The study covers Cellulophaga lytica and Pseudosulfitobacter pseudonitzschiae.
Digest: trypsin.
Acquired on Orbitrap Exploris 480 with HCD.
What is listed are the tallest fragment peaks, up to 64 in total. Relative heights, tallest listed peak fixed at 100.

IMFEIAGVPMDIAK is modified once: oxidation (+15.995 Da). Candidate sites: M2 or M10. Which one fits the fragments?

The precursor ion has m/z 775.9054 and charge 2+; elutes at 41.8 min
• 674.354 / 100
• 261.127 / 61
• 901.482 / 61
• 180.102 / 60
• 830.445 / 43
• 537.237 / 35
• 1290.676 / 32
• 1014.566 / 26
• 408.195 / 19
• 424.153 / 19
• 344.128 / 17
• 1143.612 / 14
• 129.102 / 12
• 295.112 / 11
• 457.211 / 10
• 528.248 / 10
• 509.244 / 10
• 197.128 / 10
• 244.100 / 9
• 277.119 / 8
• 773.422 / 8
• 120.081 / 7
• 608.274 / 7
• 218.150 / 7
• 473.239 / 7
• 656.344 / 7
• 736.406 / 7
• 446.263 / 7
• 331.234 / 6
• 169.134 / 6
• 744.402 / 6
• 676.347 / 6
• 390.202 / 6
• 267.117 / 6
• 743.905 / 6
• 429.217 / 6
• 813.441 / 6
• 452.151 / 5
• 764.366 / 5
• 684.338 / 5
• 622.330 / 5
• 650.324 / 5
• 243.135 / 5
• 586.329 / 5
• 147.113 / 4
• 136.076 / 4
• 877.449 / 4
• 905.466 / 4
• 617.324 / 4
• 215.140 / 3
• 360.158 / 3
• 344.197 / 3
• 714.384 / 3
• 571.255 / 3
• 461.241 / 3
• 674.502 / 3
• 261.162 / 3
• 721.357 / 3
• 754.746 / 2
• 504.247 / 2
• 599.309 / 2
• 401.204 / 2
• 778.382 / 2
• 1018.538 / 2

The modification lies on M2, hence IM[Oxidation]FEIAGVPMDIAK. The fragment evidence, b2 at 261.127, y6 at 674.354 and y9 at 901.482, agrees with M2 but not with M10.

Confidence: near certain, 99%
Interpreted peaks:
674.35  y6
261.13  b2
901.48  y9
830.45  y8
537.24  b4
1290.68  y12
1014.57  y10
408.20  b3
424.15  internal M[Oxidation]FE
344.13  internal PMD
1143.61  y11
129.10  y1-H2O
295.11  internal M[Oxidation]F
457.21  internal PMDI
528.25  internal PMDIA
509.24  a4
197.13  b2-CH4SO
277.12  internal FE
773.42  y7
120.08  immonium F
218.15  y2
473.24  b4-CH4SO
656.34  y6-H2O
446.26  y4
331.23  y3
744.40  prec-CH4SO++ iso1
390.20  internal FEI
267.12  internal M[Oxidation]F-CO
743.91  prec-CH4SO++
622.33  a5
650.32  b5
243.14  internal EI
147.11  y1
877.45  b8
215.14  internal EI-CO
360.16  internal MDI
344.20  b3-CH4SO
714.38  b7-CH4SO
461.24  internal FEIA
721.36  b6
778.38  b7